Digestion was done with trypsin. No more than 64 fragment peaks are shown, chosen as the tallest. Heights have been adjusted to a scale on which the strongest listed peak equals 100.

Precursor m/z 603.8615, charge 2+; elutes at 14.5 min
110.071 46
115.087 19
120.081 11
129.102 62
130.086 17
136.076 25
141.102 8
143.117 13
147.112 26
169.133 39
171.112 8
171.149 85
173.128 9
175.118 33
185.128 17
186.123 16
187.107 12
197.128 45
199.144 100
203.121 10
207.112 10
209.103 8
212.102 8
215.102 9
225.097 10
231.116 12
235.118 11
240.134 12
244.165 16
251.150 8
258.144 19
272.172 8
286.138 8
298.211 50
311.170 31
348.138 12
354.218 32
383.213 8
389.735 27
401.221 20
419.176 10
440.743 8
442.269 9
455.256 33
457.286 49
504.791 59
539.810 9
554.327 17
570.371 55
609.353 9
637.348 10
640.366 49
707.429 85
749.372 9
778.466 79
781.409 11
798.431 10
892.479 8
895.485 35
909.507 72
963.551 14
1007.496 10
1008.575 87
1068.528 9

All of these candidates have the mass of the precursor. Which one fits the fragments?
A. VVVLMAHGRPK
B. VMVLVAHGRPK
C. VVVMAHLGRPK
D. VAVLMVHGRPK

Chosen: C (VVVMAHLGRPK). How many b and y ions does each candidate match? 11 for A, 6 for B, 17 for C and 6 for D.

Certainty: 99%
Annotated peaks:
110.071,immonium H
129.102,y1-H2O
130.086,y1-NH3
143.117,internal-LG-CO
147.112,y1
171.112,internal-LG
171.149,a2
199.144,b2
203.121,internal-VM-CO
209.103,internal-AH
231.116,internal-VM
244.165,y2
251.150,internal-HL
298.211,b3
354.218,y6++
389.735,y7++
401.221,internal-VVMA
455.256,y8++
457.286,y4
504.791,y9++
554.327,y10++
570.371,y5
609.353,a6
637.348,b6
707.429,y6
778.466,y7
892.479,y8-NH3
909.507,y8
963.551,b9
1008.575,y9